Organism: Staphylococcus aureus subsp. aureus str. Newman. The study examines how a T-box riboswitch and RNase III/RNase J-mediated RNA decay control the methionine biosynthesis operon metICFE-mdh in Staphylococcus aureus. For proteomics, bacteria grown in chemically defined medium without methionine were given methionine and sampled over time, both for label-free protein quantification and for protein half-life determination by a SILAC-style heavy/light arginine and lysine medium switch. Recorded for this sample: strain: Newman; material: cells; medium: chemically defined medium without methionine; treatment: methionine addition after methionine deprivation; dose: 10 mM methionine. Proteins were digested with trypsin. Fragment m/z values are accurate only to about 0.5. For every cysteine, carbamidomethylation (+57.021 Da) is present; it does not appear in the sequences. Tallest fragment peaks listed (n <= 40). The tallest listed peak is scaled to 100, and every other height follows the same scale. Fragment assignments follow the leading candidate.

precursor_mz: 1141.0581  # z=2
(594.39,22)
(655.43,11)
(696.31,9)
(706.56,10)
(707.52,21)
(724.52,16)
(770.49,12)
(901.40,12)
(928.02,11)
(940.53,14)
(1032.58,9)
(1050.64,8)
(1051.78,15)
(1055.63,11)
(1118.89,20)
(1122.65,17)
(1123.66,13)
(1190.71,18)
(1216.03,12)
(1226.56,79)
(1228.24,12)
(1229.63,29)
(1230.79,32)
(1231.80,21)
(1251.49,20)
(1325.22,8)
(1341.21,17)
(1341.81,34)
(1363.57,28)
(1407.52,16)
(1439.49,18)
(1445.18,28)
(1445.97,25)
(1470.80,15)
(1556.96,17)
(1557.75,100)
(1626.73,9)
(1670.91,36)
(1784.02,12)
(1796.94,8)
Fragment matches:
- y6, 655.43
- y7 +D, 770.49
- y8 +M, 901.40
- y11 +PDL, 1226.56
- y12 +D, 1341.81
- y13 +E, 1470.80
- y14 +S, 1557.75
- y15 +I, 1670.91
- y16 +L, 1784.02
- y17++ +A, 928.02
- b8, 724.52
- b10 +SE, 940.53
- b11 +D, 1055.63
- b16, 1626.73
- b18 +GI, 1796.94
- y19-H2O++, 1032.58
- b7-NH3, 594.39
- b8-H2O, 706.56
- b8-NH3, 707.52
Potential peptides:
1) GAANLALISEDPDLMDGIDSQK(+8.01)	99%
Elemental formula: C89[13C]6H157N23[15N]2O37S
Theoretical neutral mass: 2280.1035 Da
Mass error: -0.8 ppm
Intensity explained: 54%
Bond coverage: 11 of 21
Precursor neutral mass: 2280.102 Da
Residues the ladder does not order: G1-L5, P12-L14, G17-I18, D19-K22